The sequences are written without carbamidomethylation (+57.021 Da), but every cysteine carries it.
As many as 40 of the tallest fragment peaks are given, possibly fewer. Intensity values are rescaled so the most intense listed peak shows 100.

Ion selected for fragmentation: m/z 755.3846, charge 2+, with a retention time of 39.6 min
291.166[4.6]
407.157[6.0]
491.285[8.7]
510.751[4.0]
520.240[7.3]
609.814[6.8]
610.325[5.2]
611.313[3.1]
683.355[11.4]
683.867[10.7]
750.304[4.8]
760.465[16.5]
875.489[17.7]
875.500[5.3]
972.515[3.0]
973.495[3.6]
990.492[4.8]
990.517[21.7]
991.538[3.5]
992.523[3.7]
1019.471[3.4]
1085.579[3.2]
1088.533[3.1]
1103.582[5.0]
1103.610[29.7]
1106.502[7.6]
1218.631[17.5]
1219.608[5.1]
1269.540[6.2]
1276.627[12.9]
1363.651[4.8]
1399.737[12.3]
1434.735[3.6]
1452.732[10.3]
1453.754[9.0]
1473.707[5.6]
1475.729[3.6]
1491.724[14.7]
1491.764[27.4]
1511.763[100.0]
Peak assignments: y3 at 291.166 | b4 at 407.157 | y5 at 491.285 | b5 at 520.240 | y11^2 at 609.814 | y12^2 at 683.355 | b7 at 750.304 | y7 at 760.465 | y8 at 875.489 | y9-H2O at 972.515 | y9-NH3 at 973.495 | y9 at 990.517 | b9 at 1019.471 | y10-H2O at 1085.579 | y10 at 1103.610 | b10 at 1106.502 | y11 at 1218.631 | b11 at 1219.608 | b12 at 1276.627 | b13 at 1363.651 | y13-H2O at 1434.735 | y13 at 1452.732
Putative IDs:
- GSFDIDDRISLGSK (confidence 0.99)
Chemical formula: C64H104N18O24 | Monoisotopic mass: 1508.7471 Da | Precursor mass error: +5.0 ppm | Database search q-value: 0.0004 | Neutral mass: 1508.755 Da

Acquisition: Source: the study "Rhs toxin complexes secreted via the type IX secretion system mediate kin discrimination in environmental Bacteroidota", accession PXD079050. Biological source: Chryseobacterium nematophagum. Experimental condition: material: culture supernatant (secreted proteins); genotype: wild type; time: overnight culture; extract: TCA precipitation. Digestion: trypsin. What were the spectra measured on? timsTOF HT.